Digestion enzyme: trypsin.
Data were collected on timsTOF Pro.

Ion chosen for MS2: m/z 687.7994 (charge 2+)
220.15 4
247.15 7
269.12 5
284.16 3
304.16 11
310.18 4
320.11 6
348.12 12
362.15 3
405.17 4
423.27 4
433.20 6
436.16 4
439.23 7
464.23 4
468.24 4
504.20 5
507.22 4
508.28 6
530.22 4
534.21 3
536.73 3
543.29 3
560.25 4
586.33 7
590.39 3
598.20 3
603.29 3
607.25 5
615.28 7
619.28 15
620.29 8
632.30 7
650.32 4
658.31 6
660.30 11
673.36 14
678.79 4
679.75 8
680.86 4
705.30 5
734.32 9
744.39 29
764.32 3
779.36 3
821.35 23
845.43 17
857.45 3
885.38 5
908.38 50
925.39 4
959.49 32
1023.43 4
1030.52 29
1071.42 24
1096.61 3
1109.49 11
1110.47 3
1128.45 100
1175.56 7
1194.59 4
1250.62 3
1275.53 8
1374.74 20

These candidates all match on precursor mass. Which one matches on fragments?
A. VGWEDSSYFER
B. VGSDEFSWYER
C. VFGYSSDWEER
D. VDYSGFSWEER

C fits best.

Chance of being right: 99%
Peaks accounted for: 247.15 -> b2, 304.16 -> b3, 433.20 -> y3, 619.28 -> y4, 678.79 -> precursor-H2O++, 734.32 -> y5, 821.35 -> y6, 908.38 -> y7, 1071.42 -> b9, 1128.45 -> y9, 1275.53 -> y10